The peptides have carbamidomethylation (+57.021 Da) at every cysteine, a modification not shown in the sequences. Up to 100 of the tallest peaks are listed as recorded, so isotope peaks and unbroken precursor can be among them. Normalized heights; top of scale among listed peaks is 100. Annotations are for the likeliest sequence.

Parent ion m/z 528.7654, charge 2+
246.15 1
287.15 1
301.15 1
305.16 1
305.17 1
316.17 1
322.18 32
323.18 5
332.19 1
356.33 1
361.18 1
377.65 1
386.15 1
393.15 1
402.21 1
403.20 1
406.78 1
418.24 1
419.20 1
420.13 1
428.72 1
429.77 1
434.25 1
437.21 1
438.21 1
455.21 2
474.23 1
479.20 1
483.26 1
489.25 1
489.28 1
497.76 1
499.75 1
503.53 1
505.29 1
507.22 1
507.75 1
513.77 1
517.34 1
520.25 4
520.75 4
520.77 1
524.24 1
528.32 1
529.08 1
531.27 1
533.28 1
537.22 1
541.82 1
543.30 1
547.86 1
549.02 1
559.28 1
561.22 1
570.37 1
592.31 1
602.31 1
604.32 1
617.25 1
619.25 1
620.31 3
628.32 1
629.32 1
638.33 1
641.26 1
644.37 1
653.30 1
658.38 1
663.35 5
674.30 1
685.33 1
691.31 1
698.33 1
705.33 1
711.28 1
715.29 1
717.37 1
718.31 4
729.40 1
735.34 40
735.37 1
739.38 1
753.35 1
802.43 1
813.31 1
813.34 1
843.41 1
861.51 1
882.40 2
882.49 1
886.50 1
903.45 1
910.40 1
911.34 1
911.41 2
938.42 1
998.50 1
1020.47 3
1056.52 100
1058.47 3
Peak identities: 322.18 [y_2]; 437.21 [y_3]; 524.24 [y_4]; 843.41 [y_7]; 533.28 [b_5]; 620.31 [b_6]; 735.34 [b_7]; 882.40 [b_8]; 305.16 [y_2-NH3]; 419.20 [y_3-H2O]; 507.22 [y_4-NH3]; 602.31 [b_6-H2O]; 718.31 [b_7-NH3]; 505.29 [a_5]; 520.25 [prec-NH3++]; 1056.52 [prec]
Candidate: RGFTASDFR
Conf.: strong
Modifications: none | Intensity explained: 68% | Taxon: Caulobacter vibrioides | Neutral mass: 1055.516 Da | Stretches of unproven order: R1-G2, F3-A5

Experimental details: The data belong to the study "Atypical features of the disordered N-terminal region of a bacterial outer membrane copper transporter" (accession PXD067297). In terms of species, the sample is from Caulobacter vibrioides NA1000. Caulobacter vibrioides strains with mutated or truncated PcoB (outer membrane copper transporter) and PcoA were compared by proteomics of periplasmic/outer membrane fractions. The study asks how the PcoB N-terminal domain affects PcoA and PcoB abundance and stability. Digested with trypsin. The spectra were recorded on timsTOF Pro.